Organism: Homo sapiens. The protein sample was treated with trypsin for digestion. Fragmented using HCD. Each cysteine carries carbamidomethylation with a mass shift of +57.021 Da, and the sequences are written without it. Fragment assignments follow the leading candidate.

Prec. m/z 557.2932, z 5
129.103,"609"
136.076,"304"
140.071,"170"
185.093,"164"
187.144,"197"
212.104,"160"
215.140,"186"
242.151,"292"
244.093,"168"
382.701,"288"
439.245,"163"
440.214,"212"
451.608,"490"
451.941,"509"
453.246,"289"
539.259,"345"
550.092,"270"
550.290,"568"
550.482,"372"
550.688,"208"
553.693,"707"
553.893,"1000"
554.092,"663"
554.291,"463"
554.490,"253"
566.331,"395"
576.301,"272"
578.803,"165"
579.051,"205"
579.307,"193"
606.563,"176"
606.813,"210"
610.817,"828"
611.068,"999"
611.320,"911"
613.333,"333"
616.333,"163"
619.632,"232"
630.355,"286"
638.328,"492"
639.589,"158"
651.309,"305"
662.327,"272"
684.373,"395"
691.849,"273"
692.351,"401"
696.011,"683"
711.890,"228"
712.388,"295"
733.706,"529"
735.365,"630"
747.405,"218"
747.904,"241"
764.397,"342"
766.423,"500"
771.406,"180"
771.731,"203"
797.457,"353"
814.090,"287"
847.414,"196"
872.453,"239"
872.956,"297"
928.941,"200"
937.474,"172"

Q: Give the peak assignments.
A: imm Y 136.076, b2-H2O 212.104, internal-IGA 242.151, b5-H2O 453.246, y4 539.259, prec-H2O(5+) 553.693, prec-NH3(5+) 553.893, prec-NH3(5+) iso1 554.092, prec-NH3(5+) iso2 554.291, prec-NH3(5+) iso3 554.490, b6-H2O 566.331, y16(3+) 619.632, y5 638.328, y17(3+) 662.327, y12(2+) 691.849, y12(2+) iso1 692.351, y18(3+) 696.011, y19(3+) 733.706, y13(2+) 735.365, y6 766.423, y20(3+) 771.406, y22(3+) 814.090, y15(2+) 847.414, y16(2+) 928.941

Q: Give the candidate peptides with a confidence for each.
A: QTIGALLTKYSHSSMQNGVKVYNSR, near certain

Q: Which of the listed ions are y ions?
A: y4, y5, y6, y12, y13, y15, y16, y17, y18, y19, y20 and y22.

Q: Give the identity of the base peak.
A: m/z 553.893: prec-NH3(5+), the whole peptide after loss of ammonia.